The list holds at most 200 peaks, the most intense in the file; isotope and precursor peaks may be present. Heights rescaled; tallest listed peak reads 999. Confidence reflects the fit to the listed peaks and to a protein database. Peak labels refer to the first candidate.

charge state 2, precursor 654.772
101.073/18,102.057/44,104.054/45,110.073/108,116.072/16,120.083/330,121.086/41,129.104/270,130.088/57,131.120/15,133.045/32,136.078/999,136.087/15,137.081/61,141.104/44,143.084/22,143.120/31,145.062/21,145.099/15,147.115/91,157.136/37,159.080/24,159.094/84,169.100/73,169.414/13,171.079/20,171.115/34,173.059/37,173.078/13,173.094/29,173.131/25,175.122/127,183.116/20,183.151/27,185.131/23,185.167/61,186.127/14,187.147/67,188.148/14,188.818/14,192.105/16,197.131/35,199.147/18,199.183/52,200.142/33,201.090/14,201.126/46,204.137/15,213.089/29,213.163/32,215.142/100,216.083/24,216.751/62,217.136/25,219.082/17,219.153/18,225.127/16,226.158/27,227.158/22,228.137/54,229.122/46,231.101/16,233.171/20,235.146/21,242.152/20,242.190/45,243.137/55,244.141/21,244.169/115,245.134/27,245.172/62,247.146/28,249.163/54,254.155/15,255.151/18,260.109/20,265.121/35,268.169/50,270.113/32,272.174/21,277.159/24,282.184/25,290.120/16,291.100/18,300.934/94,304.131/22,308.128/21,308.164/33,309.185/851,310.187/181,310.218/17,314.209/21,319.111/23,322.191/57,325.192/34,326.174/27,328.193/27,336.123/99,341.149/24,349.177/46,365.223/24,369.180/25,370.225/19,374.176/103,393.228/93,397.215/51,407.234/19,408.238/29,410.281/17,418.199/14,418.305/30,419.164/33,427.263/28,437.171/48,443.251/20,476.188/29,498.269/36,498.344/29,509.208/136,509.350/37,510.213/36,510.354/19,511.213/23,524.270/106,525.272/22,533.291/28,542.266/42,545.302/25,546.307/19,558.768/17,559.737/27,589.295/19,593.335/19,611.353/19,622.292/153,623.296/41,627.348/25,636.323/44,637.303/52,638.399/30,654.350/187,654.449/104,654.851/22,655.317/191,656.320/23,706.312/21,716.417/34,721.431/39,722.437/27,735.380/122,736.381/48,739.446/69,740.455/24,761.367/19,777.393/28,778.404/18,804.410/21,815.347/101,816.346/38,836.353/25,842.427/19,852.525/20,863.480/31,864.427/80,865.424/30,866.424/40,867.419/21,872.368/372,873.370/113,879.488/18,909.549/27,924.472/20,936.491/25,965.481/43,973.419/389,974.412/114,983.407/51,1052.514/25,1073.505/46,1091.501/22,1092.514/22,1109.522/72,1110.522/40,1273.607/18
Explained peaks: [(175.122, "y1"), (322.191, "y2"), (393.228, "y3"), (524.270, "y4"), (815.347, "y6"), (872.368, "y7"), (973.419, "y8"), (173.059, "b2"), (336.123, "b3"), (437.171, "b4"), (559.737, "y9-H2O²⁺"), (419.164, "b4-H2O"), (476.188, "b5-H2O"), (145.062, "a2"), (308.128, "a3"), (319.111, "int. TGC(cam)"), (104.054, "imm. M"), (120.083, "imm. F"), (133.045, "imm. C(cam)"), (136.078, "imm. Y"), (121.086, "imm. F isotope"), (137.081, "imm. Y isotope"), (525.272, "y4 isotope"), (816.346, "y6 isotope"), (873.370, "y7 isotope")]
Candidate sequences:
#1 N(deam)GYTGC(cam)MMAFR (98%)
Chemical formula: C54H81N15O17S3
Theoretical neutral mass: 1307.5097 Da
Intensity explained: 31%
Bonds covered: 8 of 10
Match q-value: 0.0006
Protein: Glycosyltransferase family 2 protein (MX635_07970, A0AAW8RA42)
Position in protein: 151-161
Protein's organism: Carnobacterium divergens

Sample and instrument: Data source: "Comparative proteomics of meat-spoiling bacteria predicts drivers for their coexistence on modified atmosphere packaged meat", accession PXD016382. The sample: material: bacterial cells; medium: meat simulation medium; time: exponential growth phase. The enzyme used for digestion was trypsin. The instrument was Q Exactive HF-X, and the fragmentation method was HCD.